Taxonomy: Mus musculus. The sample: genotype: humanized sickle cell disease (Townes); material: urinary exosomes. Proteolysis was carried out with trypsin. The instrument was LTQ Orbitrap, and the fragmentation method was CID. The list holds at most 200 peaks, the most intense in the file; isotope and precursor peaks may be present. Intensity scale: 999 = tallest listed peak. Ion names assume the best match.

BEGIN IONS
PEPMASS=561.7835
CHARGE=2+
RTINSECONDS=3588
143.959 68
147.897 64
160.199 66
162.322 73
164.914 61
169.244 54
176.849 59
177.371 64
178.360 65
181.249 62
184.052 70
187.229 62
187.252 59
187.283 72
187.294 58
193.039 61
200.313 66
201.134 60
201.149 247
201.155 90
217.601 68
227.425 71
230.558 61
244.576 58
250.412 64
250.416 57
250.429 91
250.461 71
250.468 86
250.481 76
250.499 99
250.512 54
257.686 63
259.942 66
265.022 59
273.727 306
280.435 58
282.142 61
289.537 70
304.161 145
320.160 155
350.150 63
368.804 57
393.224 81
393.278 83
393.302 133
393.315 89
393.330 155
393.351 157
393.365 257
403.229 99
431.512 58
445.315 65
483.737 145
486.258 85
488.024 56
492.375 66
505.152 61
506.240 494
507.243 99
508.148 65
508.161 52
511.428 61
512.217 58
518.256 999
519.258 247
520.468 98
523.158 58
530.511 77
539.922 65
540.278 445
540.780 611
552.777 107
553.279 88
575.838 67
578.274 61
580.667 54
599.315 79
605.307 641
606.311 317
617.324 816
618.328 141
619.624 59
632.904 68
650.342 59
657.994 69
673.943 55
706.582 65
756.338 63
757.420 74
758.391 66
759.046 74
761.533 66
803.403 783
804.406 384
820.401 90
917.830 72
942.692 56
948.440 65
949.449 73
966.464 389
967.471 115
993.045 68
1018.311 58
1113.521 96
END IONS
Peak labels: 304.161: y2; 320.160: b2; 350.150: int(YW); 403.229: y3; 483.737: y7++; 506.240: b3; 507.243: b3 isotope; 518.256: y4; 519.258: y4 isotope; 552.777: parent-H2O++; 553.279: parent-H2O++ isotope; 599.315: y5-H2O; 605.307: b4; 606.311: b4 isotope; 617.324: y5; 618.328: y5 isotope; 803.403: y6; 804.406: y6 isotope; 948.440: b7; 949.449: b7 isotope; 966.464: y7; 967.471: y7 isotope
Best candidate: (carb)-LYWVDVER
Reliability: fairly high, 90%
Formula: C52H75N13O15 | Precursor error: +1.7 ppm | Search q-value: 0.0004 | Source protein: Pro-epidermal growth factor (Egf, P01132) | Position in protein: 95-102 | Taxon: Mus musculus